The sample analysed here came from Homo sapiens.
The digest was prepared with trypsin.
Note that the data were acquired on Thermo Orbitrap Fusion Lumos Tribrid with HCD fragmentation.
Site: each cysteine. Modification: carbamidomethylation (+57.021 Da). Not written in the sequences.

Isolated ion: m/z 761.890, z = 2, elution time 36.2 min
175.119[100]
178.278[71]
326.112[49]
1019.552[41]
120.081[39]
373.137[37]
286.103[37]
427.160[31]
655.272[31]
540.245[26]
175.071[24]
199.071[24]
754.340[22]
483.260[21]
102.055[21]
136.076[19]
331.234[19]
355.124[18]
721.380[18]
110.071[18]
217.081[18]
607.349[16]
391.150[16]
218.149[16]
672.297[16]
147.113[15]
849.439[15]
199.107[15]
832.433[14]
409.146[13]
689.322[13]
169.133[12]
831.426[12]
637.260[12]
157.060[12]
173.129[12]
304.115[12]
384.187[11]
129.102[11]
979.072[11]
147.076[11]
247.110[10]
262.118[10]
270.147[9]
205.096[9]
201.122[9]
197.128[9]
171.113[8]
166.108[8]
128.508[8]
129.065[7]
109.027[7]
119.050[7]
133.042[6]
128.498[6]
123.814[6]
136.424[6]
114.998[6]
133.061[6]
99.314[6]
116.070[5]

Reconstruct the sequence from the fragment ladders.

With m/z 761.890 and charge 2+, the precursor has a neutral mass of 1521.765 Da.

y series, read from the C-terminus, starting from water plus a proton (19.018):
y1 147.113: +128.095 = K
y2 218.149: +71.036 = A
y3 331.234: +113.085 = L/I
y5 607.349: +276.115 = possibly E + F
y6 721.380: +114.031 = N
y7 849.439: +128.059 = Q
y9 1019.552: +170.113 = possibly A + V, or G + L/I
What is left from the last y ion to MH+: 503.22 = unidentified residues

b fragments, read from the N-terminus, starting with one proton (1.007):
b2 175.071: +174.064 = a mass that would fit S + S
b3 304.115: +129.044 = E
b4 391.150: +87.035 = S

b 391.150 plus y 1019.552 differs from the neutral mass plus two protons by 113.08 = L/I

That gives (174.064 Da)ESL(170.113 Da)QN(276.115 Da)LAK; these steps do not settle the rest. I and L are not distinguished.

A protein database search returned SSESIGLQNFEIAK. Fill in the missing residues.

- SS: calculated 174.064, observed 174.064
- GL: calculated 170.106, observed 170.113
- FE: calculated 276.111, observed 276.115
The whole peptide comes to 1521.767 Da, against 1521.765 measured.

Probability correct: 99%
Annotation:
102.055	Imm-E
120.081	Imm-F
129.102	y1-H2O
147.076	a2
147.113	y1
157.060	b2-H2O
175.071	b2
201.122	y2-NH3
218.149	y2
286.103	b3-H2O
304.115	b3
331.234	y3
373.137	b4-H2O
391.150	b4
607.349	y5
721.380	y6
831.426	y7-H2O
832.433	y7-NH3
849.439	y7
1019.552	y9